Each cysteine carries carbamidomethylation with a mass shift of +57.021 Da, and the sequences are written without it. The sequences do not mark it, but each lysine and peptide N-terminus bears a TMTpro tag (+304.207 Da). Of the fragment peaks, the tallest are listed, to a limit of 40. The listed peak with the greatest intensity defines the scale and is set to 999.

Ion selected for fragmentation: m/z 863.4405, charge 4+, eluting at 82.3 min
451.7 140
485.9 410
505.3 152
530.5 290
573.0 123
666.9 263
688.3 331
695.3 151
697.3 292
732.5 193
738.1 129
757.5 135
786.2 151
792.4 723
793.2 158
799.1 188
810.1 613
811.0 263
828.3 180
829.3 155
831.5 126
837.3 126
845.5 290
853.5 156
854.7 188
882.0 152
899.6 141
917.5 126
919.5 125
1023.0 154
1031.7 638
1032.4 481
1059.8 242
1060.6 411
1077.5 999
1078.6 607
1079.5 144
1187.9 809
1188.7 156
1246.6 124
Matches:
* SLPESTSAPASGPSDGSPQPCTHPPGPVK [90%]
Calculated monoisotopic mass: 3449.7382 Da
Cleavages seen: 6 of 28
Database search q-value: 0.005
Organism: Homo sapiens
Observed mass: 3449.733 Da
Residues the ladder does not order: S1-L2, P3-T6, S7-A8, P9-G12, P13-D15, S17-K29
Peak identities: b2+ (505.3) | y17+++ (688.3) | y21+++ (792.4) | y12++ or y22-H2O+++ (810.1) | y13++ (853.5) | y14++ (882.0) | b6+ (919.5) | y17++ (1031.7) | b8+ (1077.5) | b8+ isotope (1078.6) | y21++ (1187.9)

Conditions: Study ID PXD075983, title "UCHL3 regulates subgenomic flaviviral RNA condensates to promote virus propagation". The specimen is from Homo sapiens. Biotin-labelled proteins captured on streptavidin magnetic beads, eluted by boiling, digested, TMT labelled, peptides fractionated; LC-MS/MS on Q Exactive Orbitrap. Recorded for this sample: strain: HEK293; material: streptavidin pulldown of cell lysate; extract: biotinylated proteins (BASU proximity labelling, streptavidin enrichment); mixed conditions: ZIKV sfRNA-BoxB or control RNA motif, Zika virus or mock infection. Protein digestion was performed with trypsin. The spectra come from Q Exactive HF, and fragmentation was by CID. The fragment scans are low resolution (about ±0.5 m/z).